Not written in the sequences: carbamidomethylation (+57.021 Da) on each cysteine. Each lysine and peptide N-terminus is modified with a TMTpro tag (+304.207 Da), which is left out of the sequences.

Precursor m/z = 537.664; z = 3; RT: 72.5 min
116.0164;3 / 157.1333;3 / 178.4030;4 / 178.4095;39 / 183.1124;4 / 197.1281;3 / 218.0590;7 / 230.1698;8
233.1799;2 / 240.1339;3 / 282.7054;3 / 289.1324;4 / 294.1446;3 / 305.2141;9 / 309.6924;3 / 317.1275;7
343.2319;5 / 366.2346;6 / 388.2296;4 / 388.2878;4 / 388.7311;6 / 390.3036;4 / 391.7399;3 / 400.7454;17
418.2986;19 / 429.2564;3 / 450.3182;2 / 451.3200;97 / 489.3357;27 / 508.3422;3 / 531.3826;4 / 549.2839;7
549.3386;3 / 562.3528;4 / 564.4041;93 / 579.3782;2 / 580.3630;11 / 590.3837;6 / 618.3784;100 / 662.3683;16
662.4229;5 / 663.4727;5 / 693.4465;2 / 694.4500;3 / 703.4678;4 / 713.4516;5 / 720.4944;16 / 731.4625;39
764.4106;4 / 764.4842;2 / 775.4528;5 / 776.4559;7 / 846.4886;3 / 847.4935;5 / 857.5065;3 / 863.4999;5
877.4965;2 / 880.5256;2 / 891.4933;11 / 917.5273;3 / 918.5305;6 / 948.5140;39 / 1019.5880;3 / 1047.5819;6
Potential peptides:
* LAELCGVLK: near certain, 99%
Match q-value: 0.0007
Protein match: Importin-4 (IPO4, Q8TEX9)
Residues: 793-801
Taxon: Homo sapiens
Order taken from the database: none
Peak annotations: 218.0590 -> internal CG | 282.7054 -> y2++ | 305.2141 -> whole tag | 317.1275 -> internal CGV | 390.3036 -> a1 | 418.2986 -> b1 | 451.3200 -> y1 | 489.3357 -> b2 | 564.4041 -> y2 | 590.3837 -> a3 | 618.3784 -> b3 | 663.4727 -> y3 | 703.4678 -> y4-NH3 | 713.4516 -> b4-H2O | 720.4944 -> y4 | 731.4625 -> b4 | 863.4999 -> y5-NH3 | 880.5256 -> y5 | 891.4933 -> b5 | 948.5140 -> b6 | 1019.5880 -> a7 | 1047.5819 -> b7

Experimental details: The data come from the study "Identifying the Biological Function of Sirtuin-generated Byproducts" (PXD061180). The sample was sourced from Homo sapiens. The study asks whether O-acetyl-ADP-ribose, a byproduct of sirtuin deacetylation, and related metabolites bind proteins. HCT116 cell lysates were treated with water or each metabolite, heated over a temperature gradient, and the soluble proteome was quantified in one TMTpro multiplex using a proteome integral solubility (PISA) assay. The runs are basic reversed-phase fractions of that single multiplex. Protein digestion was performed with trypsin. Fragment spectra were generated by HCD and measured on Orbitrap Fusion Lumos.